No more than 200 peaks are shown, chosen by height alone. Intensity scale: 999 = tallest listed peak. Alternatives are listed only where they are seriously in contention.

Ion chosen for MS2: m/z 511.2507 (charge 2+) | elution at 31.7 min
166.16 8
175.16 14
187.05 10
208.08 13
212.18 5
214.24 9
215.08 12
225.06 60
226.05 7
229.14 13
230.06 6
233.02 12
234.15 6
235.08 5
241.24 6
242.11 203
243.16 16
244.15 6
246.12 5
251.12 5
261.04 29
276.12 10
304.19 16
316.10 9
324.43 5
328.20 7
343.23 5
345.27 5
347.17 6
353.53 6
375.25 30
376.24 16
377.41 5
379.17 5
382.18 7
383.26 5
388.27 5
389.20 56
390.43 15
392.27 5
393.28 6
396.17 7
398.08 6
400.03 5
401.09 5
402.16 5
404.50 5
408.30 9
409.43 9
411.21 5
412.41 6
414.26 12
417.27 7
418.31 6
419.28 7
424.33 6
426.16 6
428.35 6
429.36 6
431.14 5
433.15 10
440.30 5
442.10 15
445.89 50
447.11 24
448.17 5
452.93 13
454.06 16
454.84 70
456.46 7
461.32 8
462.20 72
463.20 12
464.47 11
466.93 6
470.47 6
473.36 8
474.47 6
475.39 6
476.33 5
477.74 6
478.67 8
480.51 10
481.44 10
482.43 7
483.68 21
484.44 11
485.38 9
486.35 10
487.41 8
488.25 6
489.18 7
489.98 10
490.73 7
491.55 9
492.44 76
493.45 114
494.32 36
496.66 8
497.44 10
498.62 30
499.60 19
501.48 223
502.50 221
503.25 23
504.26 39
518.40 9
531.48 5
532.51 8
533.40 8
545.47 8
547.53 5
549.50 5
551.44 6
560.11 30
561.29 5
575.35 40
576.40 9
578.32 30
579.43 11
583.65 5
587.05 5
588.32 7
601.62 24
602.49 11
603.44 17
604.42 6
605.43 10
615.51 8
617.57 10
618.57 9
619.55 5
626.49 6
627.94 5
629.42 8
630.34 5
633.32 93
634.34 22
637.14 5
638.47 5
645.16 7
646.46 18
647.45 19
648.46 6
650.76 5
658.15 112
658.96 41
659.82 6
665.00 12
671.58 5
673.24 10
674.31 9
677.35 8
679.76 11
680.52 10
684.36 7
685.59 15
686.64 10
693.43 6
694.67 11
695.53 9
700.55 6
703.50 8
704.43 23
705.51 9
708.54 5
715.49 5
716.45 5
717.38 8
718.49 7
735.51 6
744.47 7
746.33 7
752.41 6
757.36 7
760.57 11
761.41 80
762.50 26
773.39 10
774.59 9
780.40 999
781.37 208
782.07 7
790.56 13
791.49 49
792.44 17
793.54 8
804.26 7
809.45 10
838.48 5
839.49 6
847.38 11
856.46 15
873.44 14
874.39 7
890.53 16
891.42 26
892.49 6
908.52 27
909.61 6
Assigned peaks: 780.40 -> y6, 781.37 -> y6 isotope, 242.11 -> b2, 633.32 -> y5, 454.84 -> y7++, 225.06 -> b2-NH3, 389.20 -> b3, 504.26 -> y4, 375.25 -> y3, 908.52 -> y7, 891.42 -> y7-NH3, 634.34 -> y5 isotope, 909.61 -> y7 isotope, 892.49 -> y7-NH3 isotope
Peptide matches:
- IQFEEAER (99%)
Modifications: none
Chemical formula: C44H68N12O16
Calculated monoisotopic mass: 1020.4876 Da
Precursor mass error: -0.8 ppm
Matched intensity: 40%
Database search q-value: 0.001
Protein's organism: Butyrivibrio fibrisolvens
Observed mass: 1020.487 Da

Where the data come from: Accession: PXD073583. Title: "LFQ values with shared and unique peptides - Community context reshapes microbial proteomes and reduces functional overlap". Synthetic consortia of gut-derived bacteria were grown as single cultures, pairwise cultures and four-member communities in YCFA medium with wheat straw fiber or fructose as the carbon source. Proteomes of cell pellets and supernatants were profiled to test how community partners, versus carbon source, shape each species' protein abundance and functional overlap. Sample conditions: medium: YCFA medium. Enzymatic digestion was performed using trypsin. Acquired with CID fragmentation. Low-resolution MS/MS; allow 0.5 m/z on fragment masses.